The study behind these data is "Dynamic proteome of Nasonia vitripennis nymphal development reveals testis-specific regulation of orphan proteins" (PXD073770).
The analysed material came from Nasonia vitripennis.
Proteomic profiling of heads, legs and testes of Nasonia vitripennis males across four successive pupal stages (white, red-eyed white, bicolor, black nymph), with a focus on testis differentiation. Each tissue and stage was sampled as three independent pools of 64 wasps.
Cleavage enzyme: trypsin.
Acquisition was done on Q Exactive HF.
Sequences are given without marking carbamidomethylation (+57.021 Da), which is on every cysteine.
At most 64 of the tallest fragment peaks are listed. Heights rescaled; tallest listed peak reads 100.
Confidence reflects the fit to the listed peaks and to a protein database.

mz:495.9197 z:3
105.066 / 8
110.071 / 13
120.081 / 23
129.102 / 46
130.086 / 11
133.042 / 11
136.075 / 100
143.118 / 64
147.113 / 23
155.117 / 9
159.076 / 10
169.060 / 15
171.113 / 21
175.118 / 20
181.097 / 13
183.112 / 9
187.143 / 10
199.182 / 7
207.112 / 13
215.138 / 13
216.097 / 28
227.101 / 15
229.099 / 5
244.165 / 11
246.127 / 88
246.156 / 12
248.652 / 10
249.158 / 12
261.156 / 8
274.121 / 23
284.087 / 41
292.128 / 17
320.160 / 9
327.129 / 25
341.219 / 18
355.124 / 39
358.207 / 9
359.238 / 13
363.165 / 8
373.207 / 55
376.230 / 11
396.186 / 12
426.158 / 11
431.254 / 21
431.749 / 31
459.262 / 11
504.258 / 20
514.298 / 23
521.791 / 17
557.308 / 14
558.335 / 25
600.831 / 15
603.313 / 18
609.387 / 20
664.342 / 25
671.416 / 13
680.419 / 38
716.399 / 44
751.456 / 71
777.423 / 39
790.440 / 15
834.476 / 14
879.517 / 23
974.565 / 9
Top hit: EGDAAYQAALHIAR
Estimated probability: 99%
Formula: C64H100N20O21
Calculated monoisotopic mass: 1484.7372 Da
Bonds covered: 10 of 13
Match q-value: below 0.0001
Protein match: Methylglutaconyl-CoA hydratase, mitochondrial (100121877, A0A7M7G5J9)
Protein positions: 225-238
Protein's organism: Nasonia vitripennis
Precursor neutral mass: 1484.737 Da
Peaks accounted for:
136.075,immonium Y
751.456,y7
284.087,b3-H2O
355.124,b4-H2O
680.419,y6
431.749,y8-NH3 2+
879.517,y8
609.387,y5
175.118,y1
521.791,y9 2+
169.060,b2-H2O
557.308,y10 2+
110.071,immonium H
359.238,y3
246.156,y2
376.230,y7 2+
426.158,b5-H2O
159.076,a2
248.652,y4 2+
363.165,internal AYQ
Likely co-fragmented peptide: GVYIVNVAR (2+, m/z 495.79): b3 320.160, y4 459.262, y5 558.335, y6 671.416, y7 834.476